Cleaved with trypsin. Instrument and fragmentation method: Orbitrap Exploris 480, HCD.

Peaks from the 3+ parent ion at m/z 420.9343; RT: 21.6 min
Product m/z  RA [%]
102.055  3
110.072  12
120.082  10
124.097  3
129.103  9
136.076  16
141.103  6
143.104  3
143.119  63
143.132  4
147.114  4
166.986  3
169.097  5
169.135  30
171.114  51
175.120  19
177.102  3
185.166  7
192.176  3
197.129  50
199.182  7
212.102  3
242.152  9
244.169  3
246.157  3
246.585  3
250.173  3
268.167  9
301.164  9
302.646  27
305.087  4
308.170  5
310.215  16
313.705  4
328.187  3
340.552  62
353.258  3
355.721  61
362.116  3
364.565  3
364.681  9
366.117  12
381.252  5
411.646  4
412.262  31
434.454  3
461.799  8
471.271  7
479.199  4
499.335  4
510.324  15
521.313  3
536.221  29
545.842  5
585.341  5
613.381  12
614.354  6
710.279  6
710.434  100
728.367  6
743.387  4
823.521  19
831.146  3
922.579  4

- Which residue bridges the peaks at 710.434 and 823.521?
  They sit 113.087 apart, and that matches leucine or isoleucine (L/I) (residue mass 113.084).

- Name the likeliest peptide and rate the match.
  GLAPVLPGGPVKR 99%

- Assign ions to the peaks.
  710.434 -> y7 | 143.119 -> a2 | 340.552 -> y10^3 | 355.721 -> y7^2 | 171.114 -> b2 | 197.129 -> internal-PV | 412.262 -> y8^2 | 169.135 -> internal-PV-CO | 823.521 -> y8 | 175.120 -> y1 | 310.215 -> internal-PVL | 510.324 -> y10^2 | 613.381 -> y6 | 268.167 -> internal-APV | 242.152 -> b3 | 461.799 -> y9^2 | 141.103 -> internal-AP-CO | 381.252 -> internal-LAPV | 545.842 -> y11^2 | 169.097 -> internal-AP | 922.579 -> y9 | 499.335 -> y4 | 212.102 -> internal-PGG | 250.173 -> y4^2 | 521.313 -> internal-PVLPGG